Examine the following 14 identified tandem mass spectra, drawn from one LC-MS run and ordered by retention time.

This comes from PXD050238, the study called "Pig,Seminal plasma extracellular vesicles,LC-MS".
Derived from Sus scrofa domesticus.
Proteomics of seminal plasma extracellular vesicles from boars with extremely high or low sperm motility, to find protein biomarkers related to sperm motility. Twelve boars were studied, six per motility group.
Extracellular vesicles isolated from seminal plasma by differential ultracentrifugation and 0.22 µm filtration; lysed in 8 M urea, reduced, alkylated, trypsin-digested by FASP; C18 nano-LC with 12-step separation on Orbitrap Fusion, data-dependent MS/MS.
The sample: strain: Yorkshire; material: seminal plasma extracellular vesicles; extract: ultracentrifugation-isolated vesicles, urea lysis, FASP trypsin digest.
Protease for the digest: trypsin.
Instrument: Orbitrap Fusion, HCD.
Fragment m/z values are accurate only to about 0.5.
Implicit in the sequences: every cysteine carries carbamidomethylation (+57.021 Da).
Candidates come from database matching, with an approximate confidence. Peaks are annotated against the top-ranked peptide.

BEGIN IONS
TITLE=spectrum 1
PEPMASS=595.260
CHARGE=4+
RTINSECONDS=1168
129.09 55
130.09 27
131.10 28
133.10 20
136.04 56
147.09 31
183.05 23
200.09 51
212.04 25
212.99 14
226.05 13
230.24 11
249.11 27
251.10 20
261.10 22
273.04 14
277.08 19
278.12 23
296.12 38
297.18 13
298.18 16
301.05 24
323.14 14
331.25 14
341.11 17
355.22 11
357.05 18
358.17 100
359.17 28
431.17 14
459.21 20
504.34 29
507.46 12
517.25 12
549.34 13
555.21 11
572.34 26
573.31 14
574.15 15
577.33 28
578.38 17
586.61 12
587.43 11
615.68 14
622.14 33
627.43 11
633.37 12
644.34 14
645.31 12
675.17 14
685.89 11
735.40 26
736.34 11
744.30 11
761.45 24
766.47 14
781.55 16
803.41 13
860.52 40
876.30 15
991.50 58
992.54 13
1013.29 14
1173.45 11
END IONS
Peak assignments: y3 358.17, imm Y 136.04, y1-H2O 129.09, b3 296.12, y1 147.09, a2 or y2²⁺ 131.10, y3 M+1 359.17, b6 735.40, b5 572.34, b3-H2O 278.12, y2 261.10, b4 459.21, a4 or b10-H2O³⁺ 431.17, y6 644.34, b12²⁺ 803.41, y11²⁺ 685.89, b4²⁺ 230.24, b6 M+1 736.34
Leading candidate: SAHYLYICHYCHEGNDPNK (confidence 99%)
Calculated mass: 2377.0004 Da
Source protein: Cysteine rich secretory protein 1 (CRISP1, A0A8D0S0L0)
Stretches of unproven order: S1-H3, I7-C8, H9-H12, G14-D16

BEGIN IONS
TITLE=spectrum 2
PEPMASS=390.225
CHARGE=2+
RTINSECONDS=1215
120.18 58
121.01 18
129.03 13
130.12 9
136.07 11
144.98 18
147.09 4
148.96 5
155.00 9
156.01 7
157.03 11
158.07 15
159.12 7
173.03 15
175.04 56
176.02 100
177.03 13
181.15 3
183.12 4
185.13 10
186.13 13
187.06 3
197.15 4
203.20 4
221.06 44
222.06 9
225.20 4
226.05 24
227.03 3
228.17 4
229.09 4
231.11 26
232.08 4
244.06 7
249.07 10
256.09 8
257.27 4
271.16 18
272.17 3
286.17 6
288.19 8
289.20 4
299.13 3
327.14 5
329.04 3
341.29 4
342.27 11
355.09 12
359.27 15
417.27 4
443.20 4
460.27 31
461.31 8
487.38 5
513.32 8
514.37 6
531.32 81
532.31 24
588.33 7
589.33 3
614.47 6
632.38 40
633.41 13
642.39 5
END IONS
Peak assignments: y5 531.32, y1 175.04, a2 221.06, y6 632.38, y4 460.27, b2-H2O 231.11, y5 M+1 532.31, y2-NH3 271.16, y3 359.27, y1-NH3 158.07, y6 M+1 633.41, y1-H2O 157.03, b2 249.07, y5-H2O 513.32, y2 288.19, y4 M+1 461.31, y3-H2O 341.29
Leading candidate: FTATALR (confidence 99%)
Calculated mass: 778.4337 Da
Source protein: Hexosyltransferase (B3GNT3, A0A8D0USZ1)
Stretches of unproven order: none

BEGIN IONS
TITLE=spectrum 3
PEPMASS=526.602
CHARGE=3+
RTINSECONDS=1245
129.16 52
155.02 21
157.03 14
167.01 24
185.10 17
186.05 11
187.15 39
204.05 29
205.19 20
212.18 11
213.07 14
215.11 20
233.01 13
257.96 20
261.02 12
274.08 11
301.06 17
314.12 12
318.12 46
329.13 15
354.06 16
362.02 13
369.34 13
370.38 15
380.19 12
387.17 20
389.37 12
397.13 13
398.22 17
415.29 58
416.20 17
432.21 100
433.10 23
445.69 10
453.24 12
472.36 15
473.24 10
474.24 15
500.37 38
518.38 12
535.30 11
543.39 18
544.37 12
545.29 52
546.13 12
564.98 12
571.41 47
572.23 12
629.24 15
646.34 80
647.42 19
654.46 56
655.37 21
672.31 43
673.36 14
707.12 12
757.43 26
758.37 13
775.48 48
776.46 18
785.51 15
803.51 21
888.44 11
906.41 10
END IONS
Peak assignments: y4 432.21, y6 646.34, y1-H2O 129.16, y5 545.29, y7 775.48, b5 571.41, y3 318.12, b6 672.31, b4 500.37, y2 204.05, y4 M+1 433.10, b7 803.51, b3 387.17, b2 257.96, y6 M+1 647.42, y7 M+1 776.46, b6 M+1 673.36, y5 M+1 546.13, b5 M+1 572.23, y8 906.41
Leading candidate: KEEIATMETINNGK (confidence 99%)
Calculated mass: 1576.7767 Da
Source protein: 4-trimethylaminobutyraldehyde dehydrogenase (ALDH9A1, Q29228)
Stretches of unproven order: K1-E2, G13-K14

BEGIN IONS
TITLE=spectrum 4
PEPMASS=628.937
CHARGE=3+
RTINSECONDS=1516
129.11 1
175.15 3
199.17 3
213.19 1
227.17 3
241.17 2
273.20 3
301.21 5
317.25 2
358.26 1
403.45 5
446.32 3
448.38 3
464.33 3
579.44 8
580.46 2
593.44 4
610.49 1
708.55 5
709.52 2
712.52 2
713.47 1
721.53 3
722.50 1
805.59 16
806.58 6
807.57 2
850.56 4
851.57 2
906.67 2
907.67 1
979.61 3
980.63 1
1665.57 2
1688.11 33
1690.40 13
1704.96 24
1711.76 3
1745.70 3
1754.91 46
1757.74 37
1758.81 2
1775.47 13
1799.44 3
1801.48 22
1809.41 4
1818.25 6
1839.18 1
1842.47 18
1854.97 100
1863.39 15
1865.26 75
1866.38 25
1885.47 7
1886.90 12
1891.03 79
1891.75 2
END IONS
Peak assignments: y7 805.59, y5 579.44, y7 M+1 806.58, y7²⁺ 403.45, b2 301.21, y6 708.55, b6 850.56, b4 593.44, b5 721.53, b3-H2O 446.32, y4 448.38, b3 464.33, a2 273.20, b7 979.61, y1 175.15, y8 906.67, y6 M+1 709.52, b6 M+1 851.57, b5 M+1 722.50, y8 M+1 907.67, b7 M+1 980.63
Leading candidate: HYYEQEETPEMMAAR (confidence 90%)
Calculated mass: 1883.7818 Da
Stretches of unproven order: H1-Y2, M12-A14

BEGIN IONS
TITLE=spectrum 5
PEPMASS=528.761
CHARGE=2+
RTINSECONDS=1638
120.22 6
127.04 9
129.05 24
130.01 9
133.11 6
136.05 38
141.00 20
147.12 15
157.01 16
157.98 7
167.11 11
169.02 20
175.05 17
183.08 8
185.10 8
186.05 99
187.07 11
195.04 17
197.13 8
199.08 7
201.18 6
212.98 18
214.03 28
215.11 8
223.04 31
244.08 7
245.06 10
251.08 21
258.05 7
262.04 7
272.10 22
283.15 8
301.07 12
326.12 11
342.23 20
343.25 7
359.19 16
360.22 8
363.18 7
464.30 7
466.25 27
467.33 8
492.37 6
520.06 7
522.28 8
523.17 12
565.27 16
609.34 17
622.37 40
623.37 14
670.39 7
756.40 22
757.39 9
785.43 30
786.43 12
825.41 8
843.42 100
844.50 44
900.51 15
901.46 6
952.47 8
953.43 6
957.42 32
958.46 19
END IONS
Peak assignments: y6 622.37, imm Y 136.05, y9 957.42, y7 785.43, y4 466.25, a2 129.05, b3 272.10, y9 M+1 958.46, y1 175.05, b2 157.01, y5 565.27, y8 900.51, y6 M+1 623.37, y7 M+1 786.43, y2-NH3 245.06, y5²⁺ 283.15, y4 M+1 467.33, y2 262.04, b5 492.37, y8 M+1 901.46, imm F 120.22
Leading candidate: VGDYGVGFSR (confidence 99%)
Calculated mass: 1055.5036 Da
Stretches of unproven order: G7-F8

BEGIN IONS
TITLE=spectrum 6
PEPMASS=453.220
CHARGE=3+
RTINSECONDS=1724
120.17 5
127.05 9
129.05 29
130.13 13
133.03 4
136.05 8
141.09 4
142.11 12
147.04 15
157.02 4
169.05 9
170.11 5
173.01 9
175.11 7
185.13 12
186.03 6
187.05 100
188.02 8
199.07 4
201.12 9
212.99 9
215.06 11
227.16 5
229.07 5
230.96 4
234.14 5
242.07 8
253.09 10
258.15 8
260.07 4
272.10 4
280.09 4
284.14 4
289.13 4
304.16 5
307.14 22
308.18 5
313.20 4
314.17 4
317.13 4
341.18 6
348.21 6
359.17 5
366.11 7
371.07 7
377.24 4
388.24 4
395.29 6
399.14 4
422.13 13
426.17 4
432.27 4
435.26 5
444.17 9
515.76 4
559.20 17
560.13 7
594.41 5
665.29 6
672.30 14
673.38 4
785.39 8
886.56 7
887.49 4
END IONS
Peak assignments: a2 187.05, y1-H2O 129.05, y2 307.14, y4 559.20, y1 147.04, y5 672.30, y3 422.13, b2 215.06, a5 or y7²⁺ 444.17, y6 785.39, y4 M+1 560.13, y7 886.56, y5 M+1 673.38, y2-H2O 289.13, y7 M+1 887.49, y4²⁺ 280.09, b3 272.10
Leading candidate: DVGAETLLHDCK (confidence 99%)
Calculated mass: 1356.6344 Da
Stretches of unproven order: D1-V2, A4-E5

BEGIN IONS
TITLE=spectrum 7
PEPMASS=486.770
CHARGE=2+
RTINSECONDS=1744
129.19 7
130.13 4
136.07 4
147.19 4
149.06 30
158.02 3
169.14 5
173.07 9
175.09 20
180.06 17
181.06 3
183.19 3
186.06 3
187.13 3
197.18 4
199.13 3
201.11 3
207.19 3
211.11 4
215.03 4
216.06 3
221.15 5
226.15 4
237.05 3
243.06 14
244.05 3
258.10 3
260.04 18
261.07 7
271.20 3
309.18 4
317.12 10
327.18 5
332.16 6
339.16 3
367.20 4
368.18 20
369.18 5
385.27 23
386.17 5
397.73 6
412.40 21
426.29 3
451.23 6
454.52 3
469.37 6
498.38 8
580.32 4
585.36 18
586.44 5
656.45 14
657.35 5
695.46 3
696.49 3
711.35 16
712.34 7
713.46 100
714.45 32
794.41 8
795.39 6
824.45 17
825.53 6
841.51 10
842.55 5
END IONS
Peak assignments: y7 713.46, y7 M+1 714.45, y3 385.27, y8-H2O²⁺ 412.40, y3-NH3 368.18, y1 175.09, y5 585.36, b2 260.04, y8-NH3 824.45, b2-NH3 243.06, y6 656.45, b3 317.12, y8 841.51, y4 498.38, y8-NH3 M+1 825.53, y3 M+1 386.17, y8 M+1 842.55, y5 M+1 586.44, y3-NH3 M+1 369.18, y7-NH3 696.49, y2-NH3 271.20, y7-H2O 695.46
Leading candidate: MQGASLPLR (confidence 99%)
Calculated mass: 971.5222 Da
Stretches of unproven order: P7-L8

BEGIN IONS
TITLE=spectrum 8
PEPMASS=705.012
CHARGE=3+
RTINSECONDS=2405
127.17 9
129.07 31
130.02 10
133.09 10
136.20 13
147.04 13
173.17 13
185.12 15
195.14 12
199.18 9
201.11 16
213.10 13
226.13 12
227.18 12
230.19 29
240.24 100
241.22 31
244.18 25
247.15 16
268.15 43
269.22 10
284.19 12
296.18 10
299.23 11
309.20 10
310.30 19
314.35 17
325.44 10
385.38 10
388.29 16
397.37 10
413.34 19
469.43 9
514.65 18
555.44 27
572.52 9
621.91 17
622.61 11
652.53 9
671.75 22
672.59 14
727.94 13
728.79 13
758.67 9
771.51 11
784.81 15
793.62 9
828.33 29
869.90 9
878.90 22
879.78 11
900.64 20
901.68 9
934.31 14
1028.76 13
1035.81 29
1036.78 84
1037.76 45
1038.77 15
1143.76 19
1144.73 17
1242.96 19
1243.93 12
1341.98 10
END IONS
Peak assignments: y14²⁺ or b16-H2O²⁺ 828.33, b3 230.19, y4 555.44, y11²⁺ 671.75, y15²⁺ 878.90, y7 900.64, y9 1143.76, y2 310.30, y9 M+1 1144.73, y10²⁺ 621.91, y13²⁺ 784.81, imm Y 136.20, y12²⁺ 727.94, y8 or y18²⁺ 1028.76, y6 771.51, y11 1341.98, y9²⁺ 572.52, y7 M+1 901.68, y5-H2O 652.53
Leading candidate: GGDQTSLLVVDKETDNMYK (confidence 99%)
Calculated mass: 2112.0045 Da
Source protein: Na(+)/H(+) exchange regulatory cofactor NHE-RF3 (PDZK1, A0A4X1SL02)
Stretches of unproven order: G1-D3, T5-S6, D11-K12, T14-D15, N16-M17, Y18-K19

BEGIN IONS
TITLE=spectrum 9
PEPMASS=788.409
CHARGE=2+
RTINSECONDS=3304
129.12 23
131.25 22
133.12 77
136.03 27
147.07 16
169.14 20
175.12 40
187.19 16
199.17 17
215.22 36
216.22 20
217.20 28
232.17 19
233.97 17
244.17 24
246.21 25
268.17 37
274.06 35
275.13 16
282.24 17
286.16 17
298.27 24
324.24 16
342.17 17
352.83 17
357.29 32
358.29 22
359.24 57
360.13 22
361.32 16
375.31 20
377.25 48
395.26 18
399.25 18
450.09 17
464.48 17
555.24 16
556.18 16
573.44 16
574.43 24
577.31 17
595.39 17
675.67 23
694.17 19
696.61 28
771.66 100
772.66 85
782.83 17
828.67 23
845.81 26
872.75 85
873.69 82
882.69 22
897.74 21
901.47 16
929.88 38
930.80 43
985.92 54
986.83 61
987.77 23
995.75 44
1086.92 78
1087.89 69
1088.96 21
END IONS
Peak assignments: y7 771.66, y8 872.75, y10 1086.92, b3-H2O 359.24, y9 985.92, b3 377.25, y1 175.12, b2 217.20, b2-H2O 199.17, y5 or b5-H2O 573.44
Leading candidate: DTCLTITPTVLGER (confidence 99%)
Calculated mass: 1574.7974 Da
Stretches of unproven order: D1-T2, P8-E13

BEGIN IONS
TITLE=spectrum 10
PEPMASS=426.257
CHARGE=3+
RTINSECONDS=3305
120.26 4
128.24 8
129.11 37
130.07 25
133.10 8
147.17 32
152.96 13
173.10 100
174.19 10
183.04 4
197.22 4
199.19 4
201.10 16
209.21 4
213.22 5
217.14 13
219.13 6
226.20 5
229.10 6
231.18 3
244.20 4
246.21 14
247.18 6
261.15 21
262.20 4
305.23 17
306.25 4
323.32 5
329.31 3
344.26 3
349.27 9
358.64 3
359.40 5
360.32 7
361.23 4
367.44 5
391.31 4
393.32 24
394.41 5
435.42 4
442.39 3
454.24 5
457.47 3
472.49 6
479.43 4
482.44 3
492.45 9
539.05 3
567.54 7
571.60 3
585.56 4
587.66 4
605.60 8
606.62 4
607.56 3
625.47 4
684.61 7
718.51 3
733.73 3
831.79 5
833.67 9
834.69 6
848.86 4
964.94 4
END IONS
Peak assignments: a2 173.10, y1-H2O 129.11, y1 147.17, y3 393.32, b2 201.10, y2 246.21, y4 492.45, y5 605.60, y3 M+1 394.41, y6²⁺ 367.44, y5 M+1 606.62, imm F 120.26, y3²⁺ 197.22, y8²⁺ 482.44, y9²⁺ 539.05
Leading candidate: SLLDDKLVFVK (confidence 99%)
Calculated mass: 1275.7438 Da
Stretches of unproven order: S1-L2

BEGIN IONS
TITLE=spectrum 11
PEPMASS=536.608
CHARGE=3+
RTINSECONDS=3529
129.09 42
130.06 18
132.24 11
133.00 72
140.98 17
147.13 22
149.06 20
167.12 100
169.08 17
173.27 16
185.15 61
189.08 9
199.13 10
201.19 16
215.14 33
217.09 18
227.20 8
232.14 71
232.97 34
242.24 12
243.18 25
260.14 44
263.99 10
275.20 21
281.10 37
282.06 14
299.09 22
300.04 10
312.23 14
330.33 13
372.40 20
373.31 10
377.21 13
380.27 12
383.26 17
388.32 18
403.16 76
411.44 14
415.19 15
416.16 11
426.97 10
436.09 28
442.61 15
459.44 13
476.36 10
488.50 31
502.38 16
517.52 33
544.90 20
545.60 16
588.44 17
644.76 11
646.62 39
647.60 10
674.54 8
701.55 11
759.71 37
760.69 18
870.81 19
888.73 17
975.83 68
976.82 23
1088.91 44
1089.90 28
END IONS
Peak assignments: y8 975.83, y9 1088.91, y5 646.62, y6 759.71, y4 517.52, y8²⁺ 488.50, y9 M+1 1089.90, y8 M+1 976.82, y1 147.13, y9²⁺ 544.90, y3 388.32, y6 M+1 760.69, y7 888.73, b4-H2O 502.38, y5 M+1 647.60, y11²⁺ 674.54
Leading candidate: EMCVLSELEELKK (confidence 99%)
Calculated mass: 1606.7946 Da
Stretches of unproven order: E1-M2, C3-V4, L11-K12

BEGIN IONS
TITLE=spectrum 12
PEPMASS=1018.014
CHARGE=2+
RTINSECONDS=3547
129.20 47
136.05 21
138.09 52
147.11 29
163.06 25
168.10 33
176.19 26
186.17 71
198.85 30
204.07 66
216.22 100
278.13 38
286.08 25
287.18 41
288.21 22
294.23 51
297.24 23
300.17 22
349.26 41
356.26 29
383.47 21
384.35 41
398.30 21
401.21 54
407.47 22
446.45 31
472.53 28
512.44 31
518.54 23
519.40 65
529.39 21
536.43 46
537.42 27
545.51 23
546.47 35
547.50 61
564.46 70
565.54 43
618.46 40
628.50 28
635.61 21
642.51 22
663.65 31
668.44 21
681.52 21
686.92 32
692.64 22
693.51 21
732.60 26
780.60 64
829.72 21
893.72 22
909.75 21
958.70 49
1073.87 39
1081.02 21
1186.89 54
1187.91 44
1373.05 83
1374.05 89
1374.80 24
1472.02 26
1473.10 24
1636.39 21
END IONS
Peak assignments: b2 216.22, y12 M+1 1374.05, y12 1373.05, b5 564.46, b5-NH3 547.50, b4 401.21, y10 1186.89, y2 294.23, y8 958.70, y1-H2O 129.20, y4 536.43, y10 M+1 1187.91, b4-NH3 384.35, b3 287.18, y9 1073.87, b5-H2O 546.47, y12²⁺ 686.92, b6 663.65, y1 147.11, b7-H2O 732.60, y13 1472.02, y13 M+1 1473.10, y4-H2O 518.54, y6 692.64, y3 407.47, imm Y 136.05, b4-H2O 383.47, y5 635.61, y7 829.72
Leading candidate: TNANYVSVLDEHGVEIFK (confidence 99%)
Calculated mass: 2034.0058 Da
Source protein: N-acetylated-alpha-linked acidic dipeptidase 2 (NAALAD2, A0A8D1MI94)
Stretches of unproven order: T1-N2, S7-V8

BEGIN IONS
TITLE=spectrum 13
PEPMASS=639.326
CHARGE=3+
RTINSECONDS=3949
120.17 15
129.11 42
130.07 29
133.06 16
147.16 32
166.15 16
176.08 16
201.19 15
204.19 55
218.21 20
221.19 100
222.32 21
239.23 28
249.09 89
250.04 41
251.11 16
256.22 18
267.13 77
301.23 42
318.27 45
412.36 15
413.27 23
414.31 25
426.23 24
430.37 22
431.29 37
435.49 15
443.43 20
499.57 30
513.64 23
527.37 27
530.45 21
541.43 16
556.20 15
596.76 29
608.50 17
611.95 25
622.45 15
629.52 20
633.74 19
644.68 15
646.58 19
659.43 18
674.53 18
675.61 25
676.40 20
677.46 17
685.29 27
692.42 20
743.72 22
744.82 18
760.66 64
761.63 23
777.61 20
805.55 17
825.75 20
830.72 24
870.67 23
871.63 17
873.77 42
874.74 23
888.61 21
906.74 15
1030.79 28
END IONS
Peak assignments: b2-H2O 249.09, b2 267.13, y7 760.66, y2 204.19, y3 318.27, y1-H2O 129.11, y3-NH3 301.23, y4 431.29, y1 147.16, a2 239.23, y4-NH3 414.31, y4-H2O 413.27, y7 M+1 761.63, b12²⁺ or y13²⁺ 743.72, y5 530.45, y14²⁺ 825.75, b10²⁺ 629.52, b5 692.42, y6 659.43, b6 805.55, imm F 120.17
Leading candidate: EHYDFLTHLTEVLNGK (confidence 99%)
Calculated mass: 1914.9476 Da
Stretches of unproven order: E1-H2, Y3-F5, T7-L9

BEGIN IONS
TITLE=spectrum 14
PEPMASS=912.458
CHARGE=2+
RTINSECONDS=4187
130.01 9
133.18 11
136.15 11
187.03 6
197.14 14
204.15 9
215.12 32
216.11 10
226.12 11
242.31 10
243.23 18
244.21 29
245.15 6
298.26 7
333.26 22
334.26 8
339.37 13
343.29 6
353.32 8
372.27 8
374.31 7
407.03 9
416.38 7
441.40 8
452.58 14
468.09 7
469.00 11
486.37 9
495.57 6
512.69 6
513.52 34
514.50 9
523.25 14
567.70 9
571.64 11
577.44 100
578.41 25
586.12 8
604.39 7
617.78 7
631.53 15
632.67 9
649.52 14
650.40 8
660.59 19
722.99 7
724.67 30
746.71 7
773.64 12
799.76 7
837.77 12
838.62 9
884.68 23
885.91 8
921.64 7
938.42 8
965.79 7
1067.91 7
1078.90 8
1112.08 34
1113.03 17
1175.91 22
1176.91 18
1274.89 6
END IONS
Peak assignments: y4 577.44, a2 215.12, y5 724.67, y4 M+1 578.41, y9 1175.91, y2 333.26, b2 243.23, y9 M+1 1176.91, b5-H2O 631.53, b5 649.52, y6 837.77, imm Y 136.15, b4 486.37, y8 1078.90, b3 372.27, b5 M+1 650.40, b6 746.71, y7 965.79
Leading candidate: EIENYPLQLFPM(+15.99)WK (confidence 99%)
Calculated mass: 1822.8964 Da
Stretches of unproven order: E1-I2, P11-M12, W13-K14